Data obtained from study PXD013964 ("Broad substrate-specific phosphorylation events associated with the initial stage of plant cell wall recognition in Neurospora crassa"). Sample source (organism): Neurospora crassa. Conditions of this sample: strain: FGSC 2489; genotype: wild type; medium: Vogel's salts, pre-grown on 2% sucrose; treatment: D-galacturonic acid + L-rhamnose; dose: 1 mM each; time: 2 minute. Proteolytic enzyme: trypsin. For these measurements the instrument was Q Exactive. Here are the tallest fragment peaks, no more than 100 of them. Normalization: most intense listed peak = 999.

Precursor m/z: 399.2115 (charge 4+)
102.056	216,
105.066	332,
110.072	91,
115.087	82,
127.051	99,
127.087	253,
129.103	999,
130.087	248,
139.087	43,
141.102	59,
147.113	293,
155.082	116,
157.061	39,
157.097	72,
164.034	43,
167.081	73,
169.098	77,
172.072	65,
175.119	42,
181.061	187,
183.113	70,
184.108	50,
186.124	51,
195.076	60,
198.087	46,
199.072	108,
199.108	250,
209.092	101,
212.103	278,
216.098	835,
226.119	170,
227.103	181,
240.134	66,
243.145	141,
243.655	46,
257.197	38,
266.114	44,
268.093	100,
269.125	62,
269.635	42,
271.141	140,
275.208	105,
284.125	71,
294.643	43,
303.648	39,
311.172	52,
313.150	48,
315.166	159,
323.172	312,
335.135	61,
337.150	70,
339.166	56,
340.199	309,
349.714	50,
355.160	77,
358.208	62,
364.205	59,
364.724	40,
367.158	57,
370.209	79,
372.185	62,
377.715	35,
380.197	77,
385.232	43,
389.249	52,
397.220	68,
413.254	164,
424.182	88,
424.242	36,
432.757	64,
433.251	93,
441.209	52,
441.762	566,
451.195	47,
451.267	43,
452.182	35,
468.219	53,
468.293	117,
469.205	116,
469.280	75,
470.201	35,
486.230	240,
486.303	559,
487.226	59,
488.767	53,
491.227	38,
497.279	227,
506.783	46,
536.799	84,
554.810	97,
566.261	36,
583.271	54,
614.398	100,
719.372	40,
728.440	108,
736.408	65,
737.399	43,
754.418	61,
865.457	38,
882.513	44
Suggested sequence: SQVGNPEGPNKPNKK (0.90)
PTMs: none | Precursor mass error: -6.4 ppm | Intensity explained: 56% | From protein: Fructose-bisphosphate aldolase (fba, P53444) | Protein's organism: Neurospora crassa | Residues whose order the peaks leave open: S1-Q2, P6-E7
Assignments: y1 = 147.11, y2 = 275.21, y3 = 389.25, y4 = 486.30, y4++ = 243.66, y5 = 614.40, y6 = 728.44, y6++ = 364.72, y7++ = 413.25, y8 = 882.51, y8++ = 441.76, y10++ = 554.81, y10+++ = 370.21, b2 = 216.10, b3 = 315.17, b4 = 372.19, b5 = 486.23, y1-H2O = 129.10, y1-NH3 = 130.09, y2-H2O = 257.20, y4-H2O = 468.29, y4-NH3 = 469.28, y8-NH3++ = 433.25, y9-H2O++ = 497.28, b2-H2O = 198.09, b2-NH3 = 199.07, b4-NH3 = 355.16, b5-H2O = 468.22, b5-NH3 = 469.21, b6-NH3 = 566.26, internal PEG-H2O = 266.11, internal GNP = 269.13, internal VGN = 271.14, internal PEG = 284.13, internal PNK = 340.20, internal GPNK = 397.22, E immonium = 102.06